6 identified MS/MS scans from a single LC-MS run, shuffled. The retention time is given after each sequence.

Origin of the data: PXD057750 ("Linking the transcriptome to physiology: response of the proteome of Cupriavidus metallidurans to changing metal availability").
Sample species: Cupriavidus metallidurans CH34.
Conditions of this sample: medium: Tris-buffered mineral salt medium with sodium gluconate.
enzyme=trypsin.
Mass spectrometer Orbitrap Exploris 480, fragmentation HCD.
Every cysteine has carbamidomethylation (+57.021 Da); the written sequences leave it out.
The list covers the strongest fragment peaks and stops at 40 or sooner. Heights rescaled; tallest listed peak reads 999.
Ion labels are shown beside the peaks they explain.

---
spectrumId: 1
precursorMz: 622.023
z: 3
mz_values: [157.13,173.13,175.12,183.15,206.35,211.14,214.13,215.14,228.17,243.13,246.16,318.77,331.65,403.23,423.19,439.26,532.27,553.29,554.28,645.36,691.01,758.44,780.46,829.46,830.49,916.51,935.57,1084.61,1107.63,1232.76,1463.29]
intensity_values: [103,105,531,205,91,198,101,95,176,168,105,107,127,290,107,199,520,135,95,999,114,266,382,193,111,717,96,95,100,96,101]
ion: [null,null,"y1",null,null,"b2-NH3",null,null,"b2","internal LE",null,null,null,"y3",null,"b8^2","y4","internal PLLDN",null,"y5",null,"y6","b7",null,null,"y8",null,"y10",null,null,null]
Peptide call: VKPLLDNPASAILEIDR (prob. 0.99)
Elution time: 119.2 minutes

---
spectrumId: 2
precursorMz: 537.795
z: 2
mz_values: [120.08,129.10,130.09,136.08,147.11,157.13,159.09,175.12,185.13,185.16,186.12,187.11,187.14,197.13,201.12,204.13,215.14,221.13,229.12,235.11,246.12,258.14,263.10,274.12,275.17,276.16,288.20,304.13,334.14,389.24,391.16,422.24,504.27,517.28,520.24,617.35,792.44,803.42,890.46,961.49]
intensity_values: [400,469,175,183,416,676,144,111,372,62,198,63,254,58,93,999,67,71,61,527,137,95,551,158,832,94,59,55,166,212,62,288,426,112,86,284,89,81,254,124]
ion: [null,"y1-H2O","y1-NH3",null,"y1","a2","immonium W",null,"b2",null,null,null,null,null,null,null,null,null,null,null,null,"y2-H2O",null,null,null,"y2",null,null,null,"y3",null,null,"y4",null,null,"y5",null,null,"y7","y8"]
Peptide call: LASWLN[+0.9840]LEK (prob. 0.99)
Elution time: 85.1 minutes

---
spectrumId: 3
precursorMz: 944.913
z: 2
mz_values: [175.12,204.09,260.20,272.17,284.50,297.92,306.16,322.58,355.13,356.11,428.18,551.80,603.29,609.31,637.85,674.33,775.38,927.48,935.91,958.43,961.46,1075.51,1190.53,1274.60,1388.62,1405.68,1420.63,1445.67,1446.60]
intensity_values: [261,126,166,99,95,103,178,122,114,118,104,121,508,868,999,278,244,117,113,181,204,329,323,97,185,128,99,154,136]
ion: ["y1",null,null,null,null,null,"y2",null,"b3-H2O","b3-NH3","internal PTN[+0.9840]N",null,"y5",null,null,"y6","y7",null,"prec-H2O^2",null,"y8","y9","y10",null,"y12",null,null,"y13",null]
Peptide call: QEDAGPTN[+0.9840]NWTAPAEMR (prob. 0.95)
Elution time: 64.0 minutes

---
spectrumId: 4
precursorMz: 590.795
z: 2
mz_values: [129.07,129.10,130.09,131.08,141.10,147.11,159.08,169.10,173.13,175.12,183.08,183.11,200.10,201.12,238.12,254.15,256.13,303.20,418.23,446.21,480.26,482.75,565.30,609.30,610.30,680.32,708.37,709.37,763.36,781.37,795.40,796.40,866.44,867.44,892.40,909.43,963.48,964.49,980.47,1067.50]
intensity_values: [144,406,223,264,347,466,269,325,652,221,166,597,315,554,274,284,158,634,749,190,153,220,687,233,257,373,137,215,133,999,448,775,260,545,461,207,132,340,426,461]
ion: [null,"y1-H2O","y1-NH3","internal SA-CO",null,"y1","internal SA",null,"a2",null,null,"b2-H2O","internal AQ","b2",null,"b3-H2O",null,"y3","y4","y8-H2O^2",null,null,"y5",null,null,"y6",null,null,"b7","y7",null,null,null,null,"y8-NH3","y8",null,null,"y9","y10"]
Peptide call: LSAQTDFN[+0.9840]GVK (prob. 0.99)
Elution time: 42.7 minutes

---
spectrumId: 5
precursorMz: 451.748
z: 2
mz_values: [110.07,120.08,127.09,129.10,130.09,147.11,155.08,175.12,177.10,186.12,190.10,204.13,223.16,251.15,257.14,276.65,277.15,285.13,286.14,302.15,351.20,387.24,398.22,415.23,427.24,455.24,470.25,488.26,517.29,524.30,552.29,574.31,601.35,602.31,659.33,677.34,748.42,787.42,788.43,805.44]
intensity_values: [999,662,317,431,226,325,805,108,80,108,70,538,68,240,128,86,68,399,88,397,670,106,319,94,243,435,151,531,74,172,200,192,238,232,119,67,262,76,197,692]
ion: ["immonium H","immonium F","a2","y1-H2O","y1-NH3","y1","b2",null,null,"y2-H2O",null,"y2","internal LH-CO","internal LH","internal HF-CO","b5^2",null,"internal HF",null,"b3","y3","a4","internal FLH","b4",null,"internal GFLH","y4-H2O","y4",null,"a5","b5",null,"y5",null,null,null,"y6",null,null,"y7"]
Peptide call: PGFLHFGK (prob. 0.99)
Elution time: 94.1 minutes

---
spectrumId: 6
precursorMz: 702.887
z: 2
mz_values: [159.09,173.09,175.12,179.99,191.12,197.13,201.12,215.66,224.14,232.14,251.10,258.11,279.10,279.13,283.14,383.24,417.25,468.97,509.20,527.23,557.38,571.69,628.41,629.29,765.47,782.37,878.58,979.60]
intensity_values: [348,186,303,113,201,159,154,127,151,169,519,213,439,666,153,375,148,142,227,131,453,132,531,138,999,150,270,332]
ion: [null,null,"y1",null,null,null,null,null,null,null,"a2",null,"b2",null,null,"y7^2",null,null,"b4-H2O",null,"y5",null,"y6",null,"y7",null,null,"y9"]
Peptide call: DYFTIHAGVLLR (prob. 0.99)
Elution time: 168.2 minutes